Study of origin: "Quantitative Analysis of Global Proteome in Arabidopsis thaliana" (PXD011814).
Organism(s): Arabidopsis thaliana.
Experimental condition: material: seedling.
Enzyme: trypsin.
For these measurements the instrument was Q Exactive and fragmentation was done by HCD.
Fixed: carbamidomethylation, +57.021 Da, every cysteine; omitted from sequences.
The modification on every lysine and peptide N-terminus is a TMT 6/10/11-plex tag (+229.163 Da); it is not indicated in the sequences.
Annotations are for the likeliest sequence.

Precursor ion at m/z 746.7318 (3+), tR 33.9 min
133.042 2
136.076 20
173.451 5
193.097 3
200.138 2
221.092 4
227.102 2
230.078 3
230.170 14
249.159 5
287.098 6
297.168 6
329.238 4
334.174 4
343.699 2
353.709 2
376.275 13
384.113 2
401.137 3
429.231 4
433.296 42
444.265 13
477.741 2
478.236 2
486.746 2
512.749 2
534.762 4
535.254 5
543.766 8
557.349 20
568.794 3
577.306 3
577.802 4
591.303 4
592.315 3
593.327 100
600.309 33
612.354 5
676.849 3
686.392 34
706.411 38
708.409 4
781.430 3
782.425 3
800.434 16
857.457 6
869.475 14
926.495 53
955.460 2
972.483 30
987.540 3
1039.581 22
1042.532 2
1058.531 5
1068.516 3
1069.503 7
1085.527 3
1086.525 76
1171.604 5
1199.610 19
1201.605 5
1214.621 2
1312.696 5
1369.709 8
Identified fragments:
376.275,y1 +K
433.296,y2 +G
593.327,y3 +C
297.168,y3++
706.411,y4 +I
353.709,y4++
869.475,y5 +Y
926.495,y6 +G
1039.581,y7 +L
329.238,b1 +V
444.265,b2 +D
557.349,b3 +L
686.392,b4 +E
800.434,b5 +N
857.457,b6 +G
972.483,b7 +D
1086.525,b8 +N
1199.610,b9 +I
1312.696,b10 +L
1369.709,b11 +G
782.425,b5-H2O
955.460,b7-NH3
1068.516,b8-H2O
1069.503,b8-NH3
1058.531,a8
193.097,int(GY-CO)
221.092,int(GY)
230.078,int(DN)
287.098,int(NGD)
334.174,int(LGY)
133.042,imm(C(cam))
136.076,imm(Y)
230.170,whole tag
Peptide: VDLENGDNILGYICGK 99%
Modified residues: only the fixed ones | Chemical formula: C92[13C]8H162N22[15N]2O31S | Intensity explained: 81% | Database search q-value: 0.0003 | Order not shown by the fragments: none